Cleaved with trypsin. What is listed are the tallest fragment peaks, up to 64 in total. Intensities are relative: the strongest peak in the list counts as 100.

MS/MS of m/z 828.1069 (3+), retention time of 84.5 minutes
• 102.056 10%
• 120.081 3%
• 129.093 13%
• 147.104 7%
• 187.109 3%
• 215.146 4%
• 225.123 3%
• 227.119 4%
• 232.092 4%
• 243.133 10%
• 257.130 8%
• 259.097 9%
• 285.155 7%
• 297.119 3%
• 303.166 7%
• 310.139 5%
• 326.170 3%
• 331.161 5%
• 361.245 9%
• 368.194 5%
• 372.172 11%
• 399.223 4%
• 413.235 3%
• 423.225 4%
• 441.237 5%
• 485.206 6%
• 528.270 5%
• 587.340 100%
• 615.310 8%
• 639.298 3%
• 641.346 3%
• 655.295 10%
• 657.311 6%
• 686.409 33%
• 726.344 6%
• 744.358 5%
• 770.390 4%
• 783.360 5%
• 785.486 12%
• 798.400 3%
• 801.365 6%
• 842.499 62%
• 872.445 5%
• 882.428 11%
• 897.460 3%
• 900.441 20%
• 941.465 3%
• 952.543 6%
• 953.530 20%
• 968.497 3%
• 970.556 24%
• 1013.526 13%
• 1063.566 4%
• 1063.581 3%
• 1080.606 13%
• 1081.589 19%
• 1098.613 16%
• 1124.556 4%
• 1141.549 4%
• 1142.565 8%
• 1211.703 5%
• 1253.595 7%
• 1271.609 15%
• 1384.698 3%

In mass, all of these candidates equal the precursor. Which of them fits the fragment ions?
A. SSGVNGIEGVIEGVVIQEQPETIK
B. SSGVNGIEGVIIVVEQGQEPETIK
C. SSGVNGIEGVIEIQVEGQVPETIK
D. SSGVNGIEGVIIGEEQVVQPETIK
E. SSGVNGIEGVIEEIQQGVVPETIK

E, sequence SSGVNGIEGVIEEIQQGVVPETIK.

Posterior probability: 99%
Assignments:
mz,ion
102.056,imm E
225.123,internal IE-H2O
232.092,b3
243.133,internal IE
285.155,internal NGI
303.166,a4
326.170,internal VPE
331.161,b4
361.245,y3
399.223,internal IEGV
413.235,y8-NH3++
441.237,internal PETI
587.340,y5
615.310,b7
686.409,y6
726.344,b8-H2O
744.358,b8
783.360,b9-H2O
842.499,y8
872.445,a10
882.428,b10-H2O
900.441,b10
952.543,y9-H2O
953.530,y9-NH3
970.556,y9
1013.526,b11
1080.606,y10-H2O
1081.589,y10-NH3
1098.613,y10
1124.556,b12-H2O
1142.565,b12
1211.703,y11
1253.595,b13-H2O
1271.609,b13
1384.698,b14